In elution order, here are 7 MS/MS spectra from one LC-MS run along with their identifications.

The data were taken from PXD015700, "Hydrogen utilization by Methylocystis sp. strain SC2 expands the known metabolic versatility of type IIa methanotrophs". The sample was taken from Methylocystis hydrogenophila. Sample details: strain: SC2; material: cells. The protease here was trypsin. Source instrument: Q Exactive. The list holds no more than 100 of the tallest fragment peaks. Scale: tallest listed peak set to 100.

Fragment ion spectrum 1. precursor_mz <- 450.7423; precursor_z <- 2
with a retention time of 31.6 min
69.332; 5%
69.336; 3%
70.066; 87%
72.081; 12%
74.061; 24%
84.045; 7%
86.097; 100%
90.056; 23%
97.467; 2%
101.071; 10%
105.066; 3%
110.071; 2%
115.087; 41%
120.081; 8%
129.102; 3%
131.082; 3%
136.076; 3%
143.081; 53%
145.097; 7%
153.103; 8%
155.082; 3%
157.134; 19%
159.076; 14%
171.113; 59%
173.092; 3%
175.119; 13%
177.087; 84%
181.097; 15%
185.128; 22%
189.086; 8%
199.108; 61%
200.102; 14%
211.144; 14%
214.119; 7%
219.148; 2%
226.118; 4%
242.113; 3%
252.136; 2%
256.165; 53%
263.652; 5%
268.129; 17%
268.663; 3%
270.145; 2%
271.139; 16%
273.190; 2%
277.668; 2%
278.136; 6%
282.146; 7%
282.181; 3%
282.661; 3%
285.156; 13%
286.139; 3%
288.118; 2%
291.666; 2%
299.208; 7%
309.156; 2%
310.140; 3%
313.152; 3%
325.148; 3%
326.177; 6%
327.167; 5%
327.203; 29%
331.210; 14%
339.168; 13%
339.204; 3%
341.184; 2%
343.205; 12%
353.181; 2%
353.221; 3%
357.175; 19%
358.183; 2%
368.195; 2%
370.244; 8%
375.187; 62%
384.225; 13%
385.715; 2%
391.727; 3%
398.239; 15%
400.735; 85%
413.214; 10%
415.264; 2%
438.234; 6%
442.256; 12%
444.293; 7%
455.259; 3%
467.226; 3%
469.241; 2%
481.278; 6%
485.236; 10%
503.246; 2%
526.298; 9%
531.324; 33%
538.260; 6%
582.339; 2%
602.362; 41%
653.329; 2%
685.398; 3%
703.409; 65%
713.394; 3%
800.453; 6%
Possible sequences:
- AALAAQPTSA, 99%
Assignments: 70.066 imm P; 74.061 imm T; 84.045 imm Q-NH3; 86.097 imm L/I; 90.056 y1; 101.071 imm Q; 115.087 a2; 143.081 b2; 157.134 int AL-CO; 159.076 y2-H2O; 171.113 int PT-CO; 177.087 y2; 181.097 int PT-H2O; 185.128 int AL; 189.086 int TS; 199.108 int PT; 200.102 int AQ; 226.118 int QP; 256.165 b3; 268.129 int PTS-H2O; 271.139 int AAQ; 278.136 y3; 286.139 int PTS; 299.208 a4; 309.156 int QPT-H2O; 327.167 int QPT; 327.203 b4; 357.175 y4-H2O; 368.195 int AAQP; 370.244 a5; 375.187 y4; 384.225 int LAAQ; 398.239 b5; 485.236 y5-H2O; 503.246 y5; 526.298 b6

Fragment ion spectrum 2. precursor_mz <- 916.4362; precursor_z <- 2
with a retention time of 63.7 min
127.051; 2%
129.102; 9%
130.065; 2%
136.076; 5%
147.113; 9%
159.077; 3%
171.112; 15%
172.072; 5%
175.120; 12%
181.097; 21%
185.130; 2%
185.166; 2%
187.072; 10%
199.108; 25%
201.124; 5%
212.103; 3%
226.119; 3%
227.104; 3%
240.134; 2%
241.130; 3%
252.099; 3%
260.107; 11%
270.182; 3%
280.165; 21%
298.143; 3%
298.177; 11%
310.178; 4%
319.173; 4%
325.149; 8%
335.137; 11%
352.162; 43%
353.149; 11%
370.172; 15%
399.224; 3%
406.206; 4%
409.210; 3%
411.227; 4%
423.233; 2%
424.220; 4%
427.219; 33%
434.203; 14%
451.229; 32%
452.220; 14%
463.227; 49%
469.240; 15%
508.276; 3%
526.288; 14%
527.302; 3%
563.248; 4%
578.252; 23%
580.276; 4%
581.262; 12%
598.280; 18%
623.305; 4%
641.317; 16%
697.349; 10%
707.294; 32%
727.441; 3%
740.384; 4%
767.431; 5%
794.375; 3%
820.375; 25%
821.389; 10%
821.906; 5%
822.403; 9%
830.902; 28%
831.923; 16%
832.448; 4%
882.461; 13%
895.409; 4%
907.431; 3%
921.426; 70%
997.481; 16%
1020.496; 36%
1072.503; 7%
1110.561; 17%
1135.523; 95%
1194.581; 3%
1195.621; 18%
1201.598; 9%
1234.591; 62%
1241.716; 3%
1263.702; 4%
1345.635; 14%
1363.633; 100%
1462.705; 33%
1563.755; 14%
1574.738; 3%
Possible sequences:
- GNPTVEVDVTLEDGSSGR, 99%
Assignments: 171.112 int PT-CO; 172.072 b2; 175.120 y1; 181.097 int PT-H2O; 199.108 int PT; 201.124 int TV; 212.103 int NP; 241.130 a3; 252.099 b3-NH3; 280.165 int PTV-H2O; 298.177 int PTV; 319.173 y3; 352.162 b4-H2O; 353.149 b4-NH3; 370.172 b4; 406.206 y4; 427.219 int PTVE; 451.229 b5-H2O; 463.227 y5; 469.240 b5; 526.288 int PTVEV; 578.252 y6; 580.276 b6-H2O; 581.262 b6-NH3; 598.280 b6; 641.317 int PTVEVD; 697.349 b7; 707.294 y7; 794.375 b8-H2O; 820.375 y8; 821.906 y16-H2O++; 822.403 y16-H2O++ M+1; 830.902 y16++; 907.431 parent-H2O++; 921.426 y9; 1020.496 y10; 1135.523 y11; 1234.591 y12; 1345.635 y13-H2O; 1363.633 y13; 1462.705 y14; 1563.755 y15

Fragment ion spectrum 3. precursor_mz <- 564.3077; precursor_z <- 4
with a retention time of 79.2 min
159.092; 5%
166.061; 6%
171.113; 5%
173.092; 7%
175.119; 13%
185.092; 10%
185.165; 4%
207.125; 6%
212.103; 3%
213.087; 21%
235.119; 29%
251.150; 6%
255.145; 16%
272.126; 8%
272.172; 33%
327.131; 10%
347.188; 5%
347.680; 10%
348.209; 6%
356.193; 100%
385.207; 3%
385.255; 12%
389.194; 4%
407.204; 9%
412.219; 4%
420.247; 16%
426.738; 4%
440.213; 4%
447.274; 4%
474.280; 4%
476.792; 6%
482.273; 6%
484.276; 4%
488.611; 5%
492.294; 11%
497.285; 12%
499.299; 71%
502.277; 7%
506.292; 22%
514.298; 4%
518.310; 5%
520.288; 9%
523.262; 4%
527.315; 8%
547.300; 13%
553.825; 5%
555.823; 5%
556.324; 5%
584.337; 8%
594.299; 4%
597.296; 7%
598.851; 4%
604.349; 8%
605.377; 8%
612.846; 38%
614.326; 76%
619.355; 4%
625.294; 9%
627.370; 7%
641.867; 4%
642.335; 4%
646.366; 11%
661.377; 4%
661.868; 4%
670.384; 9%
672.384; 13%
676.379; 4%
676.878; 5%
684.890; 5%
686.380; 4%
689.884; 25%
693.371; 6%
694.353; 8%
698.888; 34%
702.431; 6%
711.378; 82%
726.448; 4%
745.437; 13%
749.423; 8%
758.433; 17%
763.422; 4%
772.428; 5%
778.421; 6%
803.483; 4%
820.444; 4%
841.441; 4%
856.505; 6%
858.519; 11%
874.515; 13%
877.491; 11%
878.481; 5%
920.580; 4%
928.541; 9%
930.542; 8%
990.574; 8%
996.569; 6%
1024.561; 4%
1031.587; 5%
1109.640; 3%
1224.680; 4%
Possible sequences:
- ATPHIVALAHITGGGFPDNLPR, 99%
Assignments: 171.113 int VA; 173.092 b2; 175.119 y1; 185.092 int PD-CO; 207.125 int PH-CO; 213.087 int PD; 235.119 int PH; 251.150 int HI; 255.145 y2-NH3; 272.172 y2; 327.131 int PDN; 347.188 y6-H2O++; 347.680 y6-NH3++; 356.193 y6++; 385.255 y3; 389.194 b4-H2O; 407.204 b4; 440.213 int PDNL; 447.274 int PHIV; 482.273 y4-NH3; 492.294 a5; 497.285 b10-H2O++; 499.299 y4; 502.277 b5-H2O; 506.292 b10++; 518.310 int PHIVA; 520.288 b5; 553.825 b11-H2O++; 597.296 y5-NH3; 604.349 b12-H2O++; 614.326 y5; 619.355 b6; 641.867 b13++; 661.377 b14-H2O++; 670.384 b14++; 672.384 b7-H2O; 689.884 b15-H2O++; 693.371 y6-H2O; 694.353 y6-NH3; 698.888 b15++; 711.378 y6; 763.422 b16-H2O++; 772.428 b16++; 803.483 b8; 856.505 b9-H2O; 874.515 b9

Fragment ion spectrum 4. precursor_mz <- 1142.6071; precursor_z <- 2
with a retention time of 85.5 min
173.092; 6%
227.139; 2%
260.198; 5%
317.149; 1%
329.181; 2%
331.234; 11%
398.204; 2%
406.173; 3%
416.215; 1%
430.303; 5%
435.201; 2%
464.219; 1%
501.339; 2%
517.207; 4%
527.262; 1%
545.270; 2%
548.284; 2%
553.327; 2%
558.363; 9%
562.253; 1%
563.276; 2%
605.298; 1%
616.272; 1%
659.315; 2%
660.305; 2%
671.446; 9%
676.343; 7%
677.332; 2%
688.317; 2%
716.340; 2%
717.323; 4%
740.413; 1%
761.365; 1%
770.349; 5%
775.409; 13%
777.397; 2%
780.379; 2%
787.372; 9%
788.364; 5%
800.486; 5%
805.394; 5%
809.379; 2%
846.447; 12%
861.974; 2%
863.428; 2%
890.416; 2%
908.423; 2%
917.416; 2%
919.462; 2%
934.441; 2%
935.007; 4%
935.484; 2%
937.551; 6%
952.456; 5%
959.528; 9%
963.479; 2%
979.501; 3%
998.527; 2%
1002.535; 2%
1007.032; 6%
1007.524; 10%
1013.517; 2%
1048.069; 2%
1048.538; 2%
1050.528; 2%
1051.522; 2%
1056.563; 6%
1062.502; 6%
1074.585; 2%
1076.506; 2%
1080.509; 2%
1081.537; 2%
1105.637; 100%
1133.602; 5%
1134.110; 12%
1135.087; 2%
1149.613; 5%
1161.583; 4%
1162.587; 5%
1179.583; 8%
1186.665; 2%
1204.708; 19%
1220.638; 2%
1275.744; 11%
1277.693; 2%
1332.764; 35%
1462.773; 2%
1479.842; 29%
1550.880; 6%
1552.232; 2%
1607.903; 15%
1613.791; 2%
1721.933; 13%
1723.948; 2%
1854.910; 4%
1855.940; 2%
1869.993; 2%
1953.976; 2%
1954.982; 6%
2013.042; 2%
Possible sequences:
- TAVGSFNGAFGAVPAHELGAVAIK, 99%
Assignments: 173.092 b2; 260.198 y2; 329.181 b4; 331.234 y3; 398.204 b5-H2O; 406.173 int GSFN; 416.215 b5; 430.303 y4; 435.201 int PAHE; 501.339 y5; 545.270 b6-H2O; 548.284 int PAHEL; 558.363 y6; 563.276 b6; 659.315 b7-H2O; 660.305 b7-NH3; 671.446 y7; 677.332 b7; 716.340 b8-H2O; 717.323 b8-NH3; 740.413 y15++; 787.372 b9-H2O; 788.364 b9-NH3; 800.486 y8; 805.394 b9; 919.462 b20-NH3++; 934.441 b10-H2O; 935.007 y19++; 937.551 y9; 952.456 b10; 998.527 y21-NH3++; 1007.032 y21++; 1048.069 y22-NH3++; 1056.563 y22++; 1062.502 b12-H2O; 1080.509 b12; 1105.637 y11; 1133.602 parent-H2O++; 1134.110 parent-NH3++; 1161.583 b13-H2O; 1162.587 b13-H2O M+1; 1179.583 b13; 1204.708 y12; 1275.744 y13; 1332.764 y14; 1479.842 y15; 1550.880 y16; 1607.903 y17; 1613.791 b17; 1721.933 y18; 1854.910 b20; 1953.976 b21; 2013.042 y21

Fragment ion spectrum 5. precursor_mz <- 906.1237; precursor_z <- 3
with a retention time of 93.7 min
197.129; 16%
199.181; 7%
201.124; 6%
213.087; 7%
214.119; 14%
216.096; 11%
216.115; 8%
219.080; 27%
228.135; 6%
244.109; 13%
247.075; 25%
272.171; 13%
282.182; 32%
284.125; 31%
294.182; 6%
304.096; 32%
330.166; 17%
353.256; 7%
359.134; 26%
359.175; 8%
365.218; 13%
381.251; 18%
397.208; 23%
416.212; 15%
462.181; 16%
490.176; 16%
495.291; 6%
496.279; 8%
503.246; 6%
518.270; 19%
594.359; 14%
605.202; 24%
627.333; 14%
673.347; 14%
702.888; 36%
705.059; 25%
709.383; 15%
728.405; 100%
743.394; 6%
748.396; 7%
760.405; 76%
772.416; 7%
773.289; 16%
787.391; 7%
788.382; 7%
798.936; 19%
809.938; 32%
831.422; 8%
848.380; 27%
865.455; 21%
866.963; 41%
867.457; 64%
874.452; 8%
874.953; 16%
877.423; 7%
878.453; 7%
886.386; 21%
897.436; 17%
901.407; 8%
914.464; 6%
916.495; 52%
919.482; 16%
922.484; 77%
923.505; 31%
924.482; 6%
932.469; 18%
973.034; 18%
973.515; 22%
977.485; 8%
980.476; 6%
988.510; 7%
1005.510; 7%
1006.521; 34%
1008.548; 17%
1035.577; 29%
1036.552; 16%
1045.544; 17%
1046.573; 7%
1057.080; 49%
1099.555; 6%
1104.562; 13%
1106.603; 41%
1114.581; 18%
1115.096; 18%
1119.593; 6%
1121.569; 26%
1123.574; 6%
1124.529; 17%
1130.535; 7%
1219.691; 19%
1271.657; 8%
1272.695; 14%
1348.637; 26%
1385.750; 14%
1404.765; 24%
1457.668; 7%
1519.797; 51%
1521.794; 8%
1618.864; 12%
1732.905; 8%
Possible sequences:
- DMGWDPAIVNVNGGAIAIGHPIGASGAR, 99%
Assignments: 216.096 int GAS; 219.080 a2; 247.075 b2; 282.182 int PAI; 284.125 int DPA; 304.096 b3; 359.134 int GWD; 381.251 int PAIV; 397.208 int DPAI; 462.181 a4; 490.176 b4; 495.291 int PAIVN; 518.270 y6; 594.359 int PAIVNV; 605.202 b5; 702.888 y16++; 728.405 y8; 773.289 b7; 865.455 y9; 886.386 b8; 922.484 y10; 1035.577 y11; 1106.603 y12; 1219.691 y13; 1404.765 y16

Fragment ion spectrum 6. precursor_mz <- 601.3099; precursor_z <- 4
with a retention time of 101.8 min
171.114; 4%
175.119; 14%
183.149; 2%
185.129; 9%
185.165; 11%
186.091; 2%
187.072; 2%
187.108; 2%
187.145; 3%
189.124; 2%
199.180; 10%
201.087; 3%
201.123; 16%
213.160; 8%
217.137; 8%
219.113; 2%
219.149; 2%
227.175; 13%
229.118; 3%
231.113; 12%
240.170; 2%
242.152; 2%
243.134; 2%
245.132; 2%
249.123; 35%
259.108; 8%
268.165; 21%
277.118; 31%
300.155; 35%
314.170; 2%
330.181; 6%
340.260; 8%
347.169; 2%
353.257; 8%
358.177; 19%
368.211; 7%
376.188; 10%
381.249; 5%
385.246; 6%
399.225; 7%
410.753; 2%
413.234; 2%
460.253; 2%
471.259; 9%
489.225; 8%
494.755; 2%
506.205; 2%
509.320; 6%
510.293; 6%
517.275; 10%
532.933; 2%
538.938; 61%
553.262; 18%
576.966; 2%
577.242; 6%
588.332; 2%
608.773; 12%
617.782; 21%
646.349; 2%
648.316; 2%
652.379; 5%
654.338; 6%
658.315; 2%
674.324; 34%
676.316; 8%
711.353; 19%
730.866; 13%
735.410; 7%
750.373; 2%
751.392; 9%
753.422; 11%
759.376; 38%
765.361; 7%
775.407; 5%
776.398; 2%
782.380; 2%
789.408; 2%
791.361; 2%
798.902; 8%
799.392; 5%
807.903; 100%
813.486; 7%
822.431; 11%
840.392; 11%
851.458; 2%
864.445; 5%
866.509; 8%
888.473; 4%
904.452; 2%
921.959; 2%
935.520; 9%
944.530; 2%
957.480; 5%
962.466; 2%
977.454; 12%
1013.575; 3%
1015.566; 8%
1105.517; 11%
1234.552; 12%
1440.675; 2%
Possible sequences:
- EFVLADIPGLIEGAHEGHGLGDR, 99%
Assignments: 171.114 int GL; 175.119 y1; 185.129 int LA; 185.165 int VL-CO; 187.072 int AD; 199.180 int LI-CO; 201.123 int DI-CO; 213.160 int VL; 227.175 int LI; 229.118 int DI; 243.134 int IE; 249.123 a2; 259.108 b2-H2O; 268.165 int IPG; 277.118 b2; 300.155 int LAD; 347.169 y3; 358.177 b3-H2O; 376.188 b3; 381.249 int IPGL; 399.225 int VLAD; 460.253 y4; 471.259 b4-H2O; 489.225 y9++; 510.293 int PGLIE; 517.275 y5; 538.938 y16+++; 553.262 y11++; 608.773 y12-H2O++; 617.782 y12++; 654.338 y6; 674.324 y13++; 711.353 y7; 730.866 y14++; 750.373 y15-H2O++; 759.376 y15++; 798.902 y16-H2O++; 799.392 y16-NH3++; 807.903 y16++; 840.392 y8; 864.445 y17++; 921.959 y18++; 957.480 y19++; 977.454 y9; 1105.517 y11; 1234.552 y12

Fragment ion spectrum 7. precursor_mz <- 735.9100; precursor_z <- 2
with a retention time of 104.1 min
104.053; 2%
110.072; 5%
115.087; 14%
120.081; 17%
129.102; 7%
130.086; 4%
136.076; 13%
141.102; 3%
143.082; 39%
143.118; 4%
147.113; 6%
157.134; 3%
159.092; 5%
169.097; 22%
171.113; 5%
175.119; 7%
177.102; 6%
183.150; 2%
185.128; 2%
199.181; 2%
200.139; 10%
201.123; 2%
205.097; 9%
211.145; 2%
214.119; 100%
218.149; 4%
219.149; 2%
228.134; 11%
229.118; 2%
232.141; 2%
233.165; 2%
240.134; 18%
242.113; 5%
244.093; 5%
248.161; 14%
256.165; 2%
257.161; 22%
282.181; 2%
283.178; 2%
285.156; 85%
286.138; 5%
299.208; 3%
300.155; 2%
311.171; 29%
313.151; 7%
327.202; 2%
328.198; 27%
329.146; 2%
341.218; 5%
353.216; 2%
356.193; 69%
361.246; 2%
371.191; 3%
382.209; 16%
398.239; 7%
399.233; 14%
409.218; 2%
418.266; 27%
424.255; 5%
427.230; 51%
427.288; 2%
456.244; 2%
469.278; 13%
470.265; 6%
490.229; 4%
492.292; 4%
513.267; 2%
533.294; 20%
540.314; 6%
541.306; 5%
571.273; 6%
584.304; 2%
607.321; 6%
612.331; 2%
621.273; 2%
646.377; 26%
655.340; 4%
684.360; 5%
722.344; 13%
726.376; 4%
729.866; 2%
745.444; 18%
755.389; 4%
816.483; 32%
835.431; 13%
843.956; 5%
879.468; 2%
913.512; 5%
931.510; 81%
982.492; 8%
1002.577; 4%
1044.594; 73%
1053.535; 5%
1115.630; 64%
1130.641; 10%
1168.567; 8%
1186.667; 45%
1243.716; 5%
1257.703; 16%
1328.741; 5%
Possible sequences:
- AAAAAAIDAVIDGITK, 99%
Assignments: 115.087 a2; 129.102 y1-H2O; 130.086 y1-NH3; 143.082 b2; 143.118 int AV-CO; 147.113 y1; 157.134 int AI-CO; 171.113 int AV; 185.128 int AI; 201.123 int ID-CO; 214.119 b3; 229.118 int ID; 248.161 y2; 256.165 int AAI; 257.161 a4; 285.156 b4; 286.138 int DAV; 300.155 int AID; 327.202 int AAAI; 328.198 a5; 356.193 b5; 361.246 y3; 371.191 int AAID; 399.233 a6; 409.218 b6-H2O; 418.266 y4; 427.230 b6; 533.294 y5; 540.314 b7; 646.377 y6; 655.340 b8; 726.376 b9; 745.444 y7; 816.483 y8; 931.510 y9; 1044.594 y10; 1115.630 y11; 1186.667 y12; 1257.703 y13; 1328.741 y14